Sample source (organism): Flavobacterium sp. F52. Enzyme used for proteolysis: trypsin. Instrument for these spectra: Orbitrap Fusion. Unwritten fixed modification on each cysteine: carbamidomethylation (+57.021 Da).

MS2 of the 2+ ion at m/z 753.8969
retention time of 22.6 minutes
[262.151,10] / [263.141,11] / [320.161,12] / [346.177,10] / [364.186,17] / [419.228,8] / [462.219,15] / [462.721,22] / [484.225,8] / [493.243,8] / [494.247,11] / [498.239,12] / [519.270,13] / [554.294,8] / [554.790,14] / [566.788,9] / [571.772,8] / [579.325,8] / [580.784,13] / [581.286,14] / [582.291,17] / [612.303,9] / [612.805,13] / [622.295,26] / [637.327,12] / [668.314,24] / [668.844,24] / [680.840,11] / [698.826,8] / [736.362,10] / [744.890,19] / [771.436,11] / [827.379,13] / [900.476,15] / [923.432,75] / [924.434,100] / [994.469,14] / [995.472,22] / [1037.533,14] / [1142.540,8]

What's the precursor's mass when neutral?
In daltons, 1505.779, from (m/z − 1.00728) × 2.

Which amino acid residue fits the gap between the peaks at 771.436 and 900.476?
The match is glutamate (E): gap 129.040, residue mass 129.043.

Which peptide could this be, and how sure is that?
GILDAHEVSTHISK - confident

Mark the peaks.
y9++ 519.27
y10++ 554.79
b11++ 580.78
b11++ 13C 581.29
y11++ 612.30
y11++ 13C 612.81
b12++ 637.33
y12++ 668.84
b13++ 680.84
b7 736.36
precursor-H2O++ 744.89
y7 771.44
y8 900.48
y9 1037.53
Looks chimeric with: YVTFAPSAPGHDSR/2 at m/z 752.86, with y2 262.15, b3 364.19, b5 582.29, y9 923.43, y10 994.47